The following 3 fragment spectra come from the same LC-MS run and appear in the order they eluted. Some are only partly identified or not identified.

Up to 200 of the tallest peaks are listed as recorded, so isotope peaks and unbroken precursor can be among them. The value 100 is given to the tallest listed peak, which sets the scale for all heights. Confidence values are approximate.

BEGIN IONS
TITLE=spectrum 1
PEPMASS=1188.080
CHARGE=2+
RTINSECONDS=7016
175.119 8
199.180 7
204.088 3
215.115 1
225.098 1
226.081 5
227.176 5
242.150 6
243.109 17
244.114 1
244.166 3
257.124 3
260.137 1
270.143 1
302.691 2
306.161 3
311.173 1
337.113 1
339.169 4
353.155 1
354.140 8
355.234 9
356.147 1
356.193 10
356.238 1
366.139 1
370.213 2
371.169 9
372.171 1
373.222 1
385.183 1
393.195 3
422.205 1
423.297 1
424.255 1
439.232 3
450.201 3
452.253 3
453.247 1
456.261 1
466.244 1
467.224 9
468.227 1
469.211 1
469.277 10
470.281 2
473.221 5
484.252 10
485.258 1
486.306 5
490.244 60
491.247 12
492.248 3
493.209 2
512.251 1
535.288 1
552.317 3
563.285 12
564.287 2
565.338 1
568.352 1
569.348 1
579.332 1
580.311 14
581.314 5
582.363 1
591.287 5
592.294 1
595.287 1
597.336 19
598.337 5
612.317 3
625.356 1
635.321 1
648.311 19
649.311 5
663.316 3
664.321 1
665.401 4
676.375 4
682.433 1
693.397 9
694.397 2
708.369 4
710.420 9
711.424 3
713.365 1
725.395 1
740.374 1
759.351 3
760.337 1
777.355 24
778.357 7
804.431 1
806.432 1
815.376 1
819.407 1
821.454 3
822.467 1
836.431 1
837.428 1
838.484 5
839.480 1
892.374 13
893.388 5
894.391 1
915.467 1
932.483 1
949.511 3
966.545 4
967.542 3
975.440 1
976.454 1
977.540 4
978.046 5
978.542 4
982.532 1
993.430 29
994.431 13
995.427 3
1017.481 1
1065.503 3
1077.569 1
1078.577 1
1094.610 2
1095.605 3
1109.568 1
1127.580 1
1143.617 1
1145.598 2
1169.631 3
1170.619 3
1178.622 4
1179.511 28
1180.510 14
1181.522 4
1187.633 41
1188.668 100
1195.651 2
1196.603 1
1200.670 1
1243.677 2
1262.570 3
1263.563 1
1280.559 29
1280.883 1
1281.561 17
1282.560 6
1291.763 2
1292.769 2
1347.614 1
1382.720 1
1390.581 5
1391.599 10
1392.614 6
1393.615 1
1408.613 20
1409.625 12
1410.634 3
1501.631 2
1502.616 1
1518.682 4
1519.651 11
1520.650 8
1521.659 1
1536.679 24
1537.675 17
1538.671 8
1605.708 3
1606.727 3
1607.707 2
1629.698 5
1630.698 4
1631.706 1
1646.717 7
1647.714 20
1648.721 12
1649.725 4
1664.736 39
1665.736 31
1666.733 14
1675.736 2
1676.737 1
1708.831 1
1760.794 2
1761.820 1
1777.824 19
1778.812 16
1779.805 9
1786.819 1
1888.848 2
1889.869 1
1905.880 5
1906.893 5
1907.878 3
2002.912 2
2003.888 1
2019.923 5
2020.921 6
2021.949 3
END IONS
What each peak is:
y1 +R: 175.119
y2 +M: 306.161
y3 +S: 393.195
y4 +P: 490.244
y5 +T: 591.287
y6 +G: 648.311
y7 +E: 777.355
y8 +D: 892.374
y9 +T: 993.430
y10 +W: 1179.511
y11 +T: 1280.559
y12 +Q: 1408.613
y13 +Q: 1536.679
y14 +Q: 1664.736
y15 +I: 1777.824
y16 +Q: 1905.880
y17 +N: 2019.923
b2 +LL: 227.176
b3 +Q: 355.234
b4 +N: 469.277
b5 +Q: 597.336
b6 +I: 710.420
b7 +Q: 838.484
b8 +Q: 966.545
b9 +Q: 1094.610
b10 +T: 1195.651
y4-17: 473.221
y7-18: 759.351
y7-17: 760.337
y12-17: 1391.599
y13-18: 1518.682
y13-17: 1519.651
y14-18: 1646.717
y14-17: 1647.714
y15-17: 1760.794
y16-17: 1888.848
y17-17: 2002.912
y18-18(2+): 1065.503
b4-17: 452.253
b5-18: 579.332
b5-17: 580.311
b6-17: 693.397
b7-17: 821.454
b8-17: 949.511
b9-17: 1077.569
b10-17: 1178.622
b14-18: 1708.831
a2: 199.180
QN-28 internal: 215.115
LQ internal: 242.150
QN internal: 243.109
QQ internal: 257.124
LQN internal: 356.193
QNQ internal: 371.169
QQQ internal: 385.183
LQNQ internal: 484.252
QN internal M+1: 244.114
b3 M+1: 356.238
QNQ internal M+1: 372.171
b4 M+1: 470.281
LQNQ internal M+1: 485.258
y4 M+1: 491.247
y4 M+2: 492.248
b5-17 M+1: 581.314
y5 M+1: 592.294
b5 M+1: 598.337
y6 M+1: 649.311
b6-17 M+1: 694.397
b6 M+1: 711.424
y7 M+1: 778.357
b7 M+1: 839.480
b8 M+1: 967.542
y9 M+1: 994.431
y9 M+2: 995.427
b9-17 M+1: 1078.577
b9 M+1: 1095.605
y10 M+1: 1180.510
y10 M+2: 1181.522
y11 M+1: 1281.561
y11 M+2: 1282.560
y12-17 M+1: 1392.614
y12-17 M+2: 1393.615
y12 M+1: 1409.625
y12 M+2: 1410.634
y13-17 M+1: 1520.650
y13-17 M+2: 1521.659
y13 M+1: 1537.675
y13 M+2: 1538.671
y14-17 M+1: 1648.721
y14-17 M+2: 1649.725
y14 M+1: 1665.736
y14 M+2: 1666.733
y16 M+1: 1906.893
y17 M+1: 2020.921
First choice: LLQNQIQQQTWTDEGTPSMR isolated at M+1 - fairly confident, 90%
Neutral mass: 2374.145 Da (M+1 peak)

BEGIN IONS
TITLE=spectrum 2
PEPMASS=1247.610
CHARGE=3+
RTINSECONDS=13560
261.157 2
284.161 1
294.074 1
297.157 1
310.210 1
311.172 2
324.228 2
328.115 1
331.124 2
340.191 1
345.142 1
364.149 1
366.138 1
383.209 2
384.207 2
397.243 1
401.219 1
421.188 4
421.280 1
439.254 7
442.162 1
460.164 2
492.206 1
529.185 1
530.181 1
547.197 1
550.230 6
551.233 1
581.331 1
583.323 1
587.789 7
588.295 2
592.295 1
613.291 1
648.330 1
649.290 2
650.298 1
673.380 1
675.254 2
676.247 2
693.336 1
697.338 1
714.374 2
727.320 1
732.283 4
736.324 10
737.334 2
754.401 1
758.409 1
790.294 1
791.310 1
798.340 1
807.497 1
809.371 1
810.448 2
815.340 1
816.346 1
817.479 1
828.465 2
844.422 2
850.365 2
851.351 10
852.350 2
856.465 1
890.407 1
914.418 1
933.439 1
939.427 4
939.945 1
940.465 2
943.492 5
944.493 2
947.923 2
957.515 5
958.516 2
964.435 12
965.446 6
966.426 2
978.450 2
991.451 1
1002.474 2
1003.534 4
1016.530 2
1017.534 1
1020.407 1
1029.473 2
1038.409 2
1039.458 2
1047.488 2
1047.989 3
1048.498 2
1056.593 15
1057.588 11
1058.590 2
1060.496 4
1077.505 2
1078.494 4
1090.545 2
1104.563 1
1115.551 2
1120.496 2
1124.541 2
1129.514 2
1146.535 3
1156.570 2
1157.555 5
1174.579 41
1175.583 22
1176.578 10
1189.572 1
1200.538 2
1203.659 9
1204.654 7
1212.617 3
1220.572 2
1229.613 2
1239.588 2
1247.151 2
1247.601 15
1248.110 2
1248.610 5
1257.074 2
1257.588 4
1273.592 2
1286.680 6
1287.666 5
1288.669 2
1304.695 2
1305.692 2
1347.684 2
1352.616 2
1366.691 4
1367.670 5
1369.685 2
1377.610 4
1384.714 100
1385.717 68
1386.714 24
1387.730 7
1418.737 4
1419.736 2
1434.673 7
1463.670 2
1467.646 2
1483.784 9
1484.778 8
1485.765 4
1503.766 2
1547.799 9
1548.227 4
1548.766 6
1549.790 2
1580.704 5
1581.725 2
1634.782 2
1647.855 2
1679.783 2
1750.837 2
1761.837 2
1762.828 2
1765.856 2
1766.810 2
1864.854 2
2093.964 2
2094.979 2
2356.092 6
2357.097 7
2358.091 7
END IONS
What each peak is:
y2 +NK: 261.157
y3 +C[+57.0215]: 421.188
y4 +E: 550.230
y5 +V: 649.290
y6 +S: 736.324
y7 +D: 851.351
y8 +I: 964.435
y9 +I: 1077.505
y10 +P: 1174.579
y10(2+): 587.789
y11 +L: 1287.666
y12 +P: 1384.714
y13 +V: 1483.784
b4: 397.243
b6 +IY: 673.380
b7 +H: 810.448
b8 +F: 957.515
b9 +V: 1056.593
b10 +F: 1203.659
b11 +T: 1304.695
b12 +N: 1418.737
b13 +E: 1547.799
b14 +S: 1634.782
b18: 2093.964
b18(2+): 1047.488
b20 +YV: 2356.092
y9-17: 1060.496
y10-18: 1156.570
y10-17: 1157.555
y12-18: 1366.691
y12-17: 1367.670
y30-17(2+): 1761.837
b11-18: 1286.680
b19-17(2+): 1120.496
SPV internal: 284.161
PVI internal: 310.210
LPI internal: 324.228
NES internal: 331.124
PLPI internal: 421.280
PIID internal: 439.254
ESNE internal: 460.164
FTNE internal: 492.206
y4 M+1: 551.233
y10(2+) M+1: 588.295
y5 M+1: 650.298
y6 M+1: 737.334
y7 M+1: 852.350
b8 M+1: 958.516
y8 M+1: 965.446
b18(2+) M+1: 1047.989
b18(2+) M+2: 1048.498
b9 M+1: 1057.588
b9 M+2: 1058.590
y10 M+1: 1175.583
y10 M+2: 1176.578
b10 M+1: 1204.654
y11 M+1: 1288.669
b11 M+1: 1305.692
y12 M+1: 1385.717
y12 M+2: 1386.714
b12 M+1: 1419.736
y13 M+1: 1484.778
b18 M+1: 2094.979
b20 M+1: 2357.097
b20 M+2: 2358.091
First choice: ISPVIYHFVFTNESNETDYVPLPIIDSVEC[+57.0215]NK isolated at M+1 - tentative, 50%; ISPVIYHFVFTNESN[+0.9840]ETDYVPLPIIDSVEC[+57.0215]NK - doubtful, 30%; ISPVIYHFVFTN[+0.9840]ESNETDYVPLPIIDSVEC[+57.0215]NK - doubtful, 10%
Neutral mass: 3739.808 Da (M+1 peak)

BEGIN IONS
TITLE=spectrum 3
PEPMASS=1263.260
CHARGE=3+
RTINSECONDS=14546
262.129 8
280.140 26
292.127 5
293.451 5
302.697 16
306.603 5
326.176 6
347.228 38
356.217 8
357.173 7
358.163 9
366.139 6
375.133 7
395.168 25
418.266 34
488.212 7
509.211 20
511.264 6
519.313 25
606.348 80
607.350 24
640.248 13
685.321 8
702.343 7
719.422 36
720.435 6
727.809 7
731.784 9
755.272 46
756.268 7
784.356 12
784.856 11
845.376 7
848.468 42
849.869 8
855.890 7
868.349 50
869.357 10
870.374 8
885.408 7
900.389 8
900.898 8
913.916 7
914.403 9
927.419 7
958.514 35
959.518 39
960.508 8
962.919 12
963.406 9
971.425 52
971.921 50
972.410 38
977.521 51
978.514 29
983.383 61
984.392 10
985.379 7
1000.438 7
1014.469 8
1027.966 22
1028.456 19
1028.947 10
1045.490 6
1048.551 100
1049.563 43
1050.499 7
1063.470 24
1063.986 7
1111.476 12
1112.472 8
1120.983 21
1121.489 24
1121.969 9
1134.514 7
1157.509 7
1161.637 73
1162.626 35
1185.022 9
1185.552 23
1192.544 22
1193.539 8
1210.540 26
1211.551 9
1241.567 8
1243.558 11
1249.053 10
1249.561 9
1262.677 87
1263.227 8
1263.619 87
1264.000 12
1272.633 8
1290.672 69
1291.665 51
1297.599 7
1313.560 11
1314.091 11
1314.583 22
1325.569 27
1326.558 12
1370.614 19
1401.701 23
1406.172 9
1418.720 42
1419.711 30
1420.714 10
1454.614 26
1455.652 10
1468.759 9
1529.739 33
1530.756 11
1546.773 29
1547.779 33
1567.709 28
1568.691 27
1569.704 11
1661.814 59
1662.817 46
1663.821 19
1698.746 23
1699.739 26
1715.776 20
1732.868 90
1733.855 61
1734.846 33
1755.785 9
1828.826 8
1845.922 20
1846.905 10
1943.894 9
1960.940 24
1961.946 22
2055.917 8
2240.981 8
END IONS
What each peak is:
y3 +ISK: 347.228
y4 +A: 418.266
y5 +T: 519.313
y6 +S: 606.348
y7 +I: 719.422
y8 +E: 848.468
y9 +E: 977.521
y10 +A: 1048.551
y11 +L: 1161.637
y12 +E: 1290.672
y13 +Q: 1418.720
y14 +Q: 1546.773
y15 +D: 1661.814
y16 +A: 1732.868
y17 +I: 1845.922
y18 +D: 1960.940
b3 +AAH: 280.140
b4 +D: 395.168
b5 +N: 509.211
b6 +M: 640.248
b7 +D: 755.272
b8 +I: 868.349
b9 +D: 983.383
b10 +K: 1111.476
b11 +V: 1210.540
b12 +D: 1325.569
b13 +E: 1454.614
b13(2+): 727.809
b14 +L: 1567.709
b14(2+): 784.356
b15 +M: 1698.746
b15(2+): 849.869
b16(2+) +Q: 913.916
b17(2+) +D: 971.425
b18(2+) +I: 1027.966
b19(2+) +A: 1063.470
b20 +D: 2240.981
b20(2+): 1120.983
b21(2+) +Q: 1185.022
b22(2+) +Q: 1249.053
b23(2+) +E: 1313.560
y9-18: 959.518
y9-17: 960.508
y13-17: 1401.701
y14-17: 1529.739
b3-18: 262.129
b11-18: 1192.544
b17-17(2+): 962.919
QDI internal: 357.173
MQD internal: 375.133
LMQD internal: 488.212
y6 M+1: 607.350
b14(2+) M+1: 784.856
b8 M+1: 869.357
b17(2+) M+1: 971.921
b9 M+1: 984.392
y10 M+1: 1049.563
b10 M+1: 1112.472
b20(2+) M+1: 1121.489
b11-18 M+1: 1193.539
b11 M+1: 1211.551
b22(2+) M+1: 1249.561
y12 M+1: 1291.665
y14-17 M+1: 1530.756
y14 M+1: 1547.779
y15 M+1: 1662.817
y15 M+2: 1663.821
b15 M+1: 1699.739
y18 M+1: 1961.946
First choice: AAHDNMDIDKVDELMQDIADQQELAEEISTAISK isolated at M+1 - fairly confident, 90%
Neutral mass: 3786.758 Da (M+1 peak)

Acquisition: Species sampled: Homo sapiens. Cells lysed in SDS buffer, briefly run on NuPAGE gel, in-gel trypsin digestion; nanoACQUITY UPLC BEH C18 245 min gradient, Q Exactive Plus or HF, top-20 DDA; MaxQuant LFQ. Experimental condition: strain: OVISE; material: cultured cells; genotype: ARID1A mutant with tet-inducible wild-type ARID1A; treatment: doxycycline (ARID1A induction); dose: 1 µg/ml; time: 96 h; medium: RPMI 1640 with 10% fetal calf serum. The proteins underwent trypsin digestion. Method used for fragmentation: HCD.